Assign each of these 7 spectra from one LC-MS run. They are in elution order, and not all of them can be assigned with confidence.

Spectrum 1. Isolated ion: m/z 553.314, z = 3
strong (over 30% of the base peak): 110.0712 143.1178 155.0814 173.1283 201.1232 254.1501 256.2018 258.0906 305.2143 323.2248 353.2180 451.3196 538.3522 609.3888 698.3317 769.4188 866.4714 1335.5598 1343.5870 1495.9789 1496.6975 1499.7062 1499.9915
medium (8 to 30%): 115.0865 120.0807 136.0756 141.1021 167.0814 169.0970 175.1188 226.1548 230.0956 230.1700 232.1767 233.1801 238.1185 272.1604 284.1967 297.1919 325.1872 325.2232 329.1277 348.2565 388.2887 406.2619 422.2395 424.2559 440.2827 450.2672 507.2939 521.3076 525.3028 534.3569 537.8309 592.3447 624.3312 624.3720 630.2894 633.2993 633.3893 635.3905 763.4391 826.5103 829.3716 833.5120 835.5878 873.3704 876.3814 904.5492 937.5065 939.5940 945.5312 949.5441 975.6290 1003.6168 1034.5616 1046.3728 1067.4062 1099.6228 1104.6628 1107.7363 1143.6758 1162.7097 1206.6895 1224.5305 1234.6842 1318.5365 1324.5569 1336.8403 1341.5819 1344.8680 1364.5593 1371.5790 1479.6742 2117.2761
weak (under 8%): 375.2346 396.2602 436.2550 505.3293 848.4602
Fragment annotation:
* 866.4714 = y5
* 609.3888 = y3
* 538.3522 = y2
* 451.3196 = y1
* 173.1283 = a2
* 254.1501 = b3-H2O
* 769.4188 = y4
* 201.1232 = b2
* 305.2143 = cleaved tag
* 353.2180 = internal PGVV
* 521.3076 = internal PGVVPA
* 1034.5616 = y7
* 325.1872 = internal VAPG
* 525.3028 = b6
* 329.1277 = internal APC[+57.0215]
* 507.2939 = b6-H2O
* 624.3720 = b7
* 272.1604 = b3
* 937.5065 = y6
* 450.2672 = internal PGVVP
* 848.4602 = y5-H2O
Potential peptides:
#1 TVAPGVVPAPC[+57.0215]ASK[+304.2071] (high, 99%)

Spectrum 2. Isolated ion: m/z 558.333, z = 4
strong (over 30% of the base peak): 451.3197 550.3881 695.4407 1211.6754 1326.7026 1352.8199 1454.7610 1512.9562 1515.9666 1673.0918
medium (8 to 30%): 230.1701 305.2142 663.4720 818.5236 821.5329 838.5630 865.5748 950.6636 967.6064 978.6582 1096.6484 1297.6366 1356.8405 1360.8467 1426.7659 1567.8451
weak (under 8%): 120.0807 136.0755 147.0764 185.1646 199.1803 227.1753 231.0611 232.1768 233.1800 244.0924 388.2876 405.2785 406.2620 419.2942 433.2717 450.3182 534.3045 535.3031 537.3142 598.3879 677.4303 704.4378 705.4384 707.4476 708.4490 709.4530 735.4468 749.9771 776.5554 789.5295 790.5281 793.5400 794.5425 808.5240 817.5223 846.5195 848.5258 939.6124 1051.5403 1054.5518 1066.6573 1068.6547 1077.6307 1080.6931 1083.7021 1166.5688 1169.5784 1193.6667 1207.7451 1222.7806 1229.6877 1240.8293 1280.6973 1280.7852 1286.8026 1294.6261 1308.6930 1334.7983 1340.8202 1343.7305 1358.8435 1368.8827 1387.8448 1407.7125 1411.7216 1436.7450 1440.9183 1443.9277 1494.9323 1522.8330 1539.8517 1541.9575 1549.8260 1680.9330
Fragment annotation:
* 1454.7610 = b7
* 550.3881 = y2
* 451.3197 = y1
* 1211.6754 = b5
* 1326.7026 = b6
* 1567.8451 = b8
* 1096.6484 = b4
* 821.5329 = b2-NH3
* 967.6064 = b3
* 663.4720 = y3
* 1426.7659 = a7
* 838.5630 = b2
* 305.2142 = cleaved tag
* 1539.8517 = a8
* 1436.7450 = b7-H2O
* 776.5554 = y4
* 1549.8260 = b8-H2O
* 1193.6667 = b5-H2O
* 1308.6930 = b6-H2O
* 1068.6547 = a4
* 406.2620 = b1
* 939.6124 = a3
* 1680.9330 = b9
Potential peptides:
#1 [+304.2071]-TK[+304.2071]EEDN[+0.9840]QLIVK[+304.2071] (high, 98%)

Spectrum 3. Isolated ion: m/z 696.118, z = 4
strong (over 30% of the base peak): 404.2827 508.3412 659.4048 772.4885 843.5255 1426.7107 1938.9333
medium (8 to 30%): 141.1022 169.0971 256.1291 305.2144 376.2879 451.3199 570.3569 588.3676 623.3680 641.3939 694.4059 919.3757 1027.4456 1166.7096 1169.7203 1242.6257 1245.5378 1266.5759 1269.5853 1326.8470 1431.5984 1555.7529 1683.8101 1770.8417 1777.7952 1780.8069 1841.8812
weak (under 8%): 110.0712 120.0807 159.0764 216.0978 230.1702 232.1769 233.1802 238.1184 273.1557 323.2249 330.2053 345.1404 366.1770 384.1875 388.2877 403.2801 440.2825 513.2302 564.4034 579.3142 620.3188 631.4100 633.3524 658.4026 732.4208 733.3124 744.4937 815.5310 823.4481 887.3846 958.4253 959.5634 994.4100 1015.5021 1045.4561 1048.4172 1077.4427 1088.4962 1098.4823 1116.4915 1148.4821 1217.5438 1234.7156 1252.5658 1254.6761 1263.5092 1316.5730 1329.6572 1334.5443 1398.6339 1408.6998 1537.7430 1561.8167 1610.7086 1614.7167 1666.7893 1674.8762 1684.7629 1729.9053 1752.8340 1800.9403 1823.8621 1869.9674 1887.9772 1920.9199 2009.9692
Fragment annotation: none made
Potential peptides: unknown

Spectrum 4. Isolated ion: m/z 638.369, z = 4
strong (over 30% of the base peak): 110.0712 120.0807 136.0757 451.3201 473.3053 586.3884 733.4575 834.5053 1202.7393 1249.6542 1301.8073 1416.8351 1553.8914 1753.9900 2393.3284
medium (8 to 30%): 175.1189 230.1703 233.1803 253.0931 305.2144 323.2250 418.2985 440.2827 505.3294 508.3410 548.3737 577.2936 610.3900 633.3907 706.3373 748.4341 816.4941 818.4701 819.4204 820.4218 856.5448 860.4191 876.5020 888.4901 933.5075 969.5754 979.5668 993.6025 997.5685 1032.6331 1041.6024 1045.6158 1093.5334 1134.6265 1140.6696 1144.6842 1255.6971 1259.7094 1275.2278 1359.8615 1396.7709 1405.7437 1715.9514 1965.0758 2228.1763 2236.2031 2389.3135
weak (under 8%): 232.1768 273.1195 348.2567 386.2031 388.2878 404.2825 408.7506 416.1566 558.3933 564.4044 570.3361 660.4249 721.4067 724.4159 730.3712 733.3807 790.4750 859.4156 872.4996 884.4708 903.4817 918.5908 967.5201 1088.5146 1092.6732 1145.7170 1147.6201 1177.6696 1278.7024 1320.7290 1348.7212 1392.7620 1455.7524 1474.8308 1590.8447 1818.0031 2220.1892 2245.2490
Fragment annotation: none made
Potential peptides: unidentified

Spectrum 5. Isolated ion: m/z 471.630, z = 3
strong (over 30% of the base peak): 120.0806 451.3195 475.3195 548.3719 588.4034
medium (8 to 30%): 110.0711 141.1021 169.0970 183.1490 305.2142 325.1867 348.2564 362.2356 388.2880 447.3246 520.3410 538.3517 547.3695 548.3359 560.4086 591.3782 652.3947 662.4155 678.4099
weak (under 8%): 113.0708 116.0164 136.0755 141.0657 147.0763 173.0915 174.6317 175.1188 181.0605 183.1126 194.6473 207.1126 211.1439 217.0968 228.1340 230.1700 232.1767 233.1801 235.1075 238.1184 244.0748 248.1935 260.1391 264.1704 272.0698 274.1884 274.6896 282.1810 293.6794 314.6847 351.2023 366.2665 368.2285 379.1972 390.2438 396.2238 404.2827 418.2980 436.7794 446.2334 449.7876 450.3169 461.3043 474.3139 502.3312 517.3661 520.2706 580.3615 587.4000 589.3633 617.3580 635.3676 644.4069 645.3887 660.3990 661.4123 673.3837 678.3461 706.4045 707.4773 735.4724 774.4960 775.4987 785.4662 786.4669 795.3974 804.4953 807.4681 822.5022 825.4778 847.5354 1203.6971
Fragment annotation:
* 120.0806 = imm. F
* 475.3195 = b2
* 588.4034 = b3
* 451.3195 = y1
* 678.4099 = y4
* 362.2356 = b1
* 591.3782 = y3
* 447.3246 = a2
* 305.2142 = cleaved tag
* 520.3410 = y2
* 560.4086 = a3
* 735.4724 = b4
* 825.4778 = y5
* 660.3990 = y4-H2O
* 707.4773 = a4
* 141.0657 = internal AS[-18.0106]
* 207.1126 = internal FS-CO
* 804.4953 = b5-H2O
* 502.3312 = y2-H2O
* 217.0968 = internal FS-H2O
* 235.1075 = internal FS
* 113.0708 = internal AS[-18.0106]-CO
* 807.4681 = y5-H2O
* 822.5022 = b5
Potential peptides:
#1 [+304.2071]-GLLFSAS[-18.0106]K[+304.2071] (fairly high, 90%)

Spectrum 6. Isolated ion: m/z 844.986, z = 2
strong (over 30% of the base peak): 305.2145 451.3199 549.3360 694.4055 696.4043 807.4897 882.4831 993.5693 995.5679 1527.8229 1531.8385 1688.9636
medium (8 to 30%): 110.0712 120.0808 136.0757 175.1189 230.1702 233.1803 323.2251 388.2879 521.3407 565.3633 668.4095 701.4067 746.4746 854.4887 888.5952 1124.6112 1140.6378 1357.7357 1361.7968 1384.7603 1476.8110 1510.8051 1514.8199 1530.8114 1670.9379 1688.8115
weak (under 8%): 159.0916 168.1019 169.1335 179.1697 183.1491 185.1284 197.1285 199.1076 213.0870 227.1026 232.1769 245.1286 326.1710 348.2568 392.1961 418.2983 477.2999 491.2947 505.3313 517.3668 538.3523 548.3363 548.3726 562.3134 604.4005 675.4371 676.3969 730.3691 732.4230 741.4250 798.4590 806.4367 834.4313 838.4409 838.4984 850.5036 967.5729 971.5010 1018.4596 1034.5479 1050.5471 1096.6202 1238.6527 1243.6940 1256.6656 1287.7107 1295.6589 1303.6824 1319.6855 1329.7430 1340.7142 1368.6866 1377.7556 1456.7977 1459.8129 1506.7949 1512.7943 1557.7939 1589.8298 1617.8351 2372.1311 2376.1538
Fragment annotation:
* 1688.9636 = parent
* 696.4043 = b3
* 882.4831 = b4
* 305.2145 = cleaved tag
* 807.4897 = y4
* 451.3199 = y1
* 549.3360 = b2
* 694.4055 = y3
* 993.5693 = y5
* 995.5679 = b5
* 565.3633 = y2
* 120.0808 = imm. F
* 1124.6112 = b6
* 668.4095 = a3
* 854.4887 = a4
* 521.3407 = a2
* 1140.6378 = y6
* 1238.6527 = b7
* 1287.7107 = y7
* 159.0916 = imm. W
* 676.3969 = y3-H2O
* 967.5729 = a5
* 1096.6202 = a6
* 562.3134 = y6-NH3++
* 548.3363 = y2-NH3
Potential peptides:
#1 [+304.2071]-PFFWLENK[+304.2071] (high, 99%)

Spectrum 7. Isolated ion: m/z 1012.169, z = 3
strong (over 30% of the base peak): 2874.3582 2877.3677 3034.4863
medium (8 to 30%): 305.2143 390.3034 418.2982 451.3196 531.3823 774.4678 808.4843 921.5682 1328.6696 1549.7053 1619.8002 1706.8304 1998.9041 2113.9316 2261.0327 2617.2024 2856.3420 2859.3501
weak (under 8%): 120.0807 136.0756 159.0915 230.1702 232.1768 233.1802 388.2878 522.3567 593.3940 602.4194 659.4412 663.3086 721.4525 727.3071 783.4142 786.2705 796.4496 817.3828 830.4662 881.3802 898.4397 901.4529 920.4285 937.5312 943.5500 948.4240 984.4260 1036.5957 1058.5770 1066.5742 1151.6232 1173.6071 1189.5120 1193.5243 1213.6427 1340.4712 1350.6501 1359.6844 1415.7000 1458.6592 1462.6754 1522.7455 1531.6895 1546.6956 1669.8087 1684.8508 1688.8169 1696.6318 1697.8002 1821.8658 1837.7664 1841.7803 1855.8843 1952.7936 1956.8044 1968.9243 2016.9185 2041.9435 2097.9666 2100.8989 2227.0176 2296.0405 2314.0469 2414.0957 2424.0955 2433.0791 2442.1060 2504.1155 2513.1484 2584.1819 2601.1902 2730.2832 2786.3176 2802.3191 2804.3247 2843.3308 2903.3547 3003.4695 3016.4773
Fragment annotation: none made
Potential peptides: unknown

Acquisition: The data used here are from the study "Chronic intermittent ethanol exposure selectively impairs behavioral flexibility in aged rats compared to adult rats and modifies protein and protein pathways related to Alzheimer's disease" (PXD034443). Derived from Rattus norvegicus. The proteins underwent trypsin digestion. Run on Q Exactive HF.